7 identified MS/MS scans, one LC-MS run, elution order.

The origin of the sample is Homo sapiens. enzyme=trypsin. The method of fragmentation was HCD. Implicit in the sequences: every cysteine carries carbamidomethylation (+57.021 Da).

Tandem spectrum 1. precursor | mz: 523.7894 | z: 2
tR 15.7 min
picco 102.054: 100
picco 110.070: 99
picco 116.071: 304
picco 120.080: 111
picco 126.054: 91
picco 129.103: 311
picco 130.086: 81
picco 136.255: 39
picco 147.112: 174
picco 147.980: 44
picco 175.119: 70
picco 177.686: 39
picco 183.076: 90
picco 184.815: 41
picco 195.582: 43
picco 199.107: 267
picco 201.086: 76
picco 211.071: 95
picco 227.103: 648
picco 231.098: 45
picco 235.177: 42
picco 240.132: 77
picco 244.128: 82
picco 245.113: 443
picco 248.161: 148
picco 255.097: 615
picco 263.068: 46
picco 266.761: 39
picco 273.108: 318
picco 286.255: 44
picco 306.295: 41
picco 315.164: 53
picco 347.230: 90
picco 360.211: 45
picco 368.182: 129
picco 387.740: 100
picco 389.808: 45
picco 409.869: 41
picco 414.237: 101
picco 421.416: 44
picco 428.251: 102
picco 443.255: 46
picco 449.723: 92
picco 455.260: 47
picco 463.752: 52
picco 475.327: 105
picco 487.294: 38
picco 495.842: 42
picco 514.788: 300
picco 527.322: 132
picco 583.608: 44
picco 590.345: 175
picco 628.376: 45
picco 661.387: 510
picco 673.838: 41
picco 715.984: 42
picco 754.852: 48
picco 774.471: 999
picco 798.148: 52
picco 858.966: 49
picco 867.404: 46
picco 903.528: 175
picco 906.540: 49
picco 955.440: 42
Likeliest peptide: (ac)-TELADKVTK, probability 0.99
Calculated monoisotopic mass: 1045.5655 Da
Bond coverage: 8 of 8
Source protein: Myosin-9 (MYH9, P35579)
Residues the ladder does not order: none
Explained peaks:
immonium E: 102.054
a1: 116.071
y1-H2O: 129.103
y1-NH3: 130.086
y1: 147.112
internal DK: 244.128
a2: 245.113
y2: 248.161
b2-H2O: 255.097
b2: 273.108
internal ADK: 315.164
y3: 347.230
b3-H2O: 368.182
y7^2: 387.740
internal ADKV: 414.237
internal LADK: 428.251
y8-H2O^2: 443.255
y4: 475.327
prec-H2O^2: 514.788
y5: 590.345
y6: 661.387
y7: 774.471
y8: 903.528

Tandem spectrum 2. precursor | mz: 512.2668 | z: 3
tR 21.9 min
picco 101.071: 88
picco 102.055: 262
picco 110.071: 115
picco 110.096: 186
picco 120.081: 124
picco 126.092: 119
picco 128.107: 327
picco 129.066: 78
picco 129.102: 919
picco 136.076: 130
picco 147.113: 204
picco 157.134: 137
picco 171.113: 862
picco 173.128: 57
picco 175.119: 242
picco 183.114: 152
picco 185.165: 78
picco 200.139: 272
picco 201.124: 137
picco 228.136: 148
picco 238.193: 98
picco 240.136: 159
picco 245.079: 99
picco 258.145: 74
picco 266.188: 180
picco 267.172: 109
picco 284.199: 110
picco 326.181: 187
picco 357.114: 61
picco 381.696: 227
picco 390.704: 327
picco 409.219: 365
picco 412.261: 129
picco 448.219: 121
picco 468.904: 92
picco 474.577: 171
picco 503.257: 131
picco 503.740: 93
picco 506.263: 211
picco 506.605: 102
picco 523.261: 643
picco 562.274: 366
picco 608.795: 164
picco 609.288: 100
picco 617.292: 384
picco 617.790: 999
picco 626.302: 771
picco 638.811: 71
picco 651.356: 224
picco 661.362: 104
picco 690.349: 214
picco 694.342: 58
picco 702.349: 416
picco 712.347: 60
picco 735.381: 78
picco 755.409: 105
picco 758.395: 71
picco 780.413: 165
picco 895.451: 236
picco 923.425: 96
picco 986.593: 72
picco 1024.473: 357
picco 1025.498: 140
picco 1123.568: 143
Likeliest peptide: (ac)-LKQVEDEKNSFR, probability 0.99
Calculated monoisotopic mass: 1533.7787 Da
Bond coverage: 10 of 11
Source protein: Myosin-9 (MYH9, P35579)
Residues the ladder does not order: S10-F11
Explained peaks:
immonium Q: 101.071
immonium E: 102.055
immonium F: 120.081
a1: 128.107
y1: 175.119
internal QV-CO: 200.139
internal QV: 228.136
internal EK-H2O: 240.136
internal ED: 245.079
internal EK: 258.145
b2-H2O: 266.188
b2-NH3: 267.172
b2: 284.199
y5^2: 326.181
y6-H2O^2: 381.696
y6^2: 390.704
y3: 409.219
b3: 412.261
y7^2: 448.219
y8-H2O^2: 503.740
prec-H2O^3: 506.263
y4: 523.261
y9^2: 562.274
y10-H2O^2: 617.292
y10-NH3^2: 617.790
y10^2: 626.302
y5: 651.356
y11^2: 690.349
y6: 780.413
y8: 1024.473

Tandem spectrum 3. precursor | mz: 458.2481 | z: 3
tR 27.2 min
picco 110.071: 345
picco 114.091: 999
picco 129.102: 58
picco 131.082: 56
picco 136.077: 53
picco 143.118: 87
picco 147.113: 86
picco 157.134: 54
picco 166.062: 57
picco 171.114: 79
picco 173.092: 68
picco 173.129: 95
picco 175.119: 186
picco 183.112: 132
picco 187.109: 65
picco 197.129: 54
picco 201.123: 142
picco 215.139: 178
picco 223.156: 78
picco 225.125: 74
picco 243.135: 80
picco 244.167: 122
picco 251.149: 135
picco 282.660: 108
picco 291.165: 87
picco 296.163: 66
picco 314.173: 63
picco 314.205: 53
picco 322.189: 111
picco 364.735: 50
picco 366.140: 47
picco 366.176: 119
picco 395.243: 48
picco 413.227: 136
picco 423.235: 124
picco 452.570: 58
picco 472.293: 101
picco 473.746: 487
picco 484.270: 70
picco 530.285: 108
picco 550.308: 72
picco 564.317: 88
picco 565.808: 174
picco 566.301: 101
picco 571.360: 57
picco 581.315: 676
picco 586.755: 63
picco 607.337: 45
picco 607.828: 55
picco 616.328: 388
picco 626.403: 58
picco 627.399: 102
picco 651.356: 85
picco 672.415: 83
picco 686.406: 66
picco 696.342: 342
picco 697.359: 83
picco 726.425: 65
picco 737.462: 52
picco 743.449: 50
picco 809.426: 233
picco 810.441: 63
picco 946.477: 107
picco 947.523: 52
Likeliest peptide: (ac)-VTAIHIDPATHR, probability 0.99
Calculated monoisotopic mass: 1371.7259 Da
Bond coverage: 10 of 11
Source protein: Fatty acid synthase (FASN, P49327)
Residues the ladder does not order: T10-H11
Explained peaks:
immonium H: 110.071
a1: 114.091
internal TA: 173.092
y1: 175.119
a2: 215.139
internal IH-CO: 223.156
b2-H2O: 225.125
b2: 243.135
internal IH: 251.149
b5^2: 282.660
y5^2: 291.165
b3-H2O: 296.163
b3: 314.173
internal AIH: 322.189
internal HID: 366.176
y3: 413.227
internal TAIH: 423.235
prec-NH3^3: 452.570
y8^2: 473.746
y4: 484.270
y9^2: 530.285
b5: 564.317
y10^2: 565.808
y5: 581.315
y11-H2O^2: 607.337
y11-NH3^2: 607.828
y11^2: 616.328
y6: 696.342
y7: 809.426
y8: 946.477

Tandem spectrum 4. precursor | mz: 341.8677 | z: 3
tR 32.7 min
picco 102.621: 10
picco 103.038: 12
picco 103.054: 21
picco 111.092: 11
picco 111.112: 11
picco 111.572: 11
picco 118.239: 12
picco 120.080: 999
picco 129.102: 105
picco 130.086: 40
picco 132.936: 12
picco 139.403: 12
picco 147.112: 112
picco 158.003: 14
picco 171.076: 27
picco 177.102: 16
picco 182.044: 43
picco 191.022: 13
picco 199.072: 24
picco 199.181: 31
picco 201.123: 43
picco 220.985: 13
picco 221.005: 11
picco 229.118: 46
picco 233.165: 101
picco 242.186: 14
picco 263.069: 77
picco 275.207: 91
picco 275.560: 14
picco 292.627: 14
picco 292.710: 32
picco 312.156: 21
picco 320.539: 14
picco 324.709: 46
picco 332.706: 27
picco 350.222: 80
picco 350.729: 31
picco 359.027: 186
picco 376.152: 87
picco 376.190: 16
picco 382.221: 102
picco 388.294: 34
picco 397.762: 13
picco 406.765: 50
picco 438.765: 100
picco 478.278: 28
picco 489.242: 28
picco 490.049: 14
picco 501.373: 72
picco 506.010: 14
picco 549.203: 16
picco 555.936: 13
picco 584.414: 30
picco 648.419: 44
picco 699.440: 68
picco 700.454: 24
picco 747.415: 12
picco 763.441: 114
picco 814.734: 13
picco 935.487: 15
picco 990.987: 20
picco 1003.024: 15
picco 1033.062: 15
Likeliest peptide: FLDM(ox)LIKK, probability 0.99
Calculated monoisotopic mass: 1022.5834 Da
Bond coverage: 7 of 7
Source protein: Apolipoprotein B-100 (APOB, P04114)
Residues the ladder does not order: none
Explained peaks:
immonium F: 120.080
y1-H2O: 129.102
y1-NH3: 130.086
y1: 147.112
internal LD-CO: 201.123
internal LD: 229.118
a2: 233.165
internal IK: 242.186
internal DM(ox): 263.069
y2: 275.207
y5-CH4SO^2: 292.710
y5^2: 324.709
y6-CH4SO^2: 350.222
internal LDM(ox): 376.152
b3: 376.190
y6^2: 382.221
y3: 388.294
y7-CH4SO^2: 406.765
y7^2: 438.765
y4: 501.373
y5-CH4SO: 584.414
y5: 648.419
y6-CH4SO: 699.440
y6: 763.441

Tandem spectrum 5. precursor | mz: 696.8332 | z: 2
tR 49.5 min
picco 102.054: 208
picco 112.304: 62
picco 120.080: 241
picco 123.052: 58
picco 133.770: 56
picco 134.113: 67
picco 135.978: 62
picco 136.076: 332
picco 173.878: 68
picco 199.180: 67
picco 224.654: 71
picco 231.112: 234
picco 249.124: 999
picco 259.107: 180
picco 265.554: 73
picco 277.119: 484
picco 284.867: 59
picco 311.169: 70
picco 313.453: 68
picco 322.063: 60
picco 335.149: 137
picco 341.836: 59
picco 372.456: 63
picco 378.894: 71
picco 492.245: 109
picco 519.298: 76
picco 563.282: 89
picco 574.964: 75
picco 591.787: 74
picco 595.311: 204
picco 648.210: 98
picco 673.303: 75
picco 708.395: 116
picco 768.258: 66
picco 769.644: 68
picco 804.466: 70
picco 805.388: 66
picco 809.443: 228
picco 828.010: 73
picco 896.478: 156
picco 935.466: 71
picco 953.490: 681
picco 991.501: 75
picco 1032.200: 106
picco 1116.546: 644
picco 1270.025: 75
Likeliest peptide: (ac)-SFYGSTLFLCR, probability 0.99
Calculated monoisotopic mass: 1391.6544 Da
Bond coverage: 7 of 10
Source protein: Fatty acid synthase (FASN, P49327)
Residues the ladder does not order: S1-F2, F8-L9, C10-R11
Explained peaks:
a1: 102.054
immonium F: 120.080
immonium Y: 136.076
a2: 249.124
b2-H2O: 259.107
b2: 277.119
y2: 335.149
y4: 595.311
y5: 708.395
y6: 809.443
y7: 896.478
y8-H2O: 935.466
y8: 953.490
y9: 1116.546

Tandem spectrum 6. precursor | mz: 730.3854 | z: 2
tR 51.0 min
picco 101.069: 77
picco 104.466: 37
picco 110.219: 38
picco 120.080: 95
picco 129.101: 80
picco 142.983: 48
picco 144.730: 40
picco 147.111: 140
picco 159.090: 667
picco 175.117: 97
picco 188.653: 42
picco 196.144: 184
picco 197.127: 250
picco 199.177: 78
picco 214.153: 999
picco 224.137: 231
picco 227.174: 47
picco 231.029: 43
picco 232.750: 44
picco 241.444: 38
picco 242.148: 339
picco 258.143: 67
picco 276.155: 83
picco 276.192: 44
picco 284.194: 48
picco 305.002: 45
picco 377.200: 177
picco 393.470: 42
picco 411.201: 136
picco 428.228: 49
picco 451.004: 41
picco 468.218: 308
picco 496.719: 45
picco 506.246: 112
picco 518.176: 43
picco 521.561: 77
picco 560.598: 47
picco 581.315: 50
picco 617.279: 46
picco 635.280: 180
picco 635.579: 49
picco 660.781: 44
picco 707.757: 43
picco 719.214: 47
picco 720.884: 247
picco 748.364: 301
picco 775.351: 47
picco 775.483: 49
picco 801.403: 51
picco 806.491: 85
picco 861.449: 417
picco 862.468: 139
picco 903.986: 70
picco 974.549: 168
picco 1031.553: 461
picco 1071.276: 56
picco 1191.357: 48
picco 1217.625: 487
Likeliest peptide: QLWGLLIEETEK via the M+1 peak, probability 0.90
Calculated monoisotopic mass: 1457.7766 Da
Bond coverage: 10 of 11
Source protein: Spectrin beta chain, non-erythrocytic 1 (SPTBN1, Q01082)
Residues the ladder does not order: Q1-L2
Explained peaks:
a1: 101.069
y1-H2O: 129.101
y1: 147.111
immonium W: 159.090
internal LL-CO: 199.177
a2: 214.153
b2-H2O: 224.137
internal LL: 227.174
b2: 242.148
y2-H2O: 258.143
y2: 276.155
internal GLL: 284.194
y3: 377.200
b3-NH3: 411.201
b3: 428.228
b4-NH3: 468.218
y4: 506.246
b5-NH3: 581.315
y5-H2O: 617.279
y5: 635.280
prec-H2O^2: 720.884
y6: 748.364
b7-H2O: 806.491
y7: 861.449
y8: 974.549
y9: 1031.553
y10: 1217.625

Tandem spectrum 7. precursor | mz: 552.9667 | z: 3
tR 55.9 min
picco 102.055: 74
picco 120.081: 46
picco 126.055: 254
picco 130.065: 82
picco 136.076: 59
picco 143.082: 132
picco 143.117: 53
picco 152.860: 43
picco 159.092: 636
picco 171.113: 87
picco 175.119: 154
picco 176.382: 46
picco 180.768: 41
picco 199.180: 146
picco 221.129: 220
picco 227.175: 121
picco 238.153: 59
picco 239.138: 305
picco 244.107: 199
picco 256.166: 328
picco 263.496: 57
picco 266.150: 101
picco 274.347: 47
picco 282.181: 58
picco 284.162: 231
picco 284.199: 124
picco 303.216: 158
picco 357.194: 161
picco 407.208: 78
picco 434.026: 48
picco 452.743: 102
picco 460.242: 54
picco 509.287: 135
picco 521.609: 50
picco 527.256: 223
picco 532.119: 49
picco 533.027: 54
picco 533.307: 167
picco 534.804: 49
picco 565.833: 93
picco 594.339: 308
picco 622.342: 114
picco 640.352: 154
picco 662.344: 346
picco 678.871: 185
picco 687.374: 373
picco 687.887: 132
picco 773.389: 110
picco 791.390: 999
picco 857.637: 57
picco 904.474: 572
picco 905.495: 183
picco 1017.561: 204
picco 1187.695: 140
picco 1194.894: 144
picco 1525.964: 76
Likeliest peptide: (ac)-QLWGLLIEETEKR, probability 0.99
Calculated monoisotopic mass: 1655.8883 Da
Bond coverage: 10 of 12
Source protein: Spectrin beta chain, non-erythrocytic 1 (SPTBN1, Q01082)
Residues the ladder does not order: Q1-L2, T10-E11
Explained peaks:
immonium E: 102.055
a1: 143.082
internal GL-CO: 143.117
immonium W: 159.092
internal GL: 171.113
y1: 175.119
internal LL-CO: 199.180
internal LL: 227.175
internal WG: 244.107
a2: 256.166
b2-H2O: 266.150
b2: 284.162
internal GLL: 284.199
y2: 303.216
internal LWG: 357.194
y7^2: 452.743
y8^2: 509.287
b4: 527.256
y4: 533.307
y9^2: 565.833
y10^2: 594.339
b5-H2O: 622.342
b5: 640.352
y5: 662.344
y11-NH3^2: 678.871
y11^2: 687.374
y6-H2O: 773.389
y6: 791.390
y7: 904.474
y8: 1017.561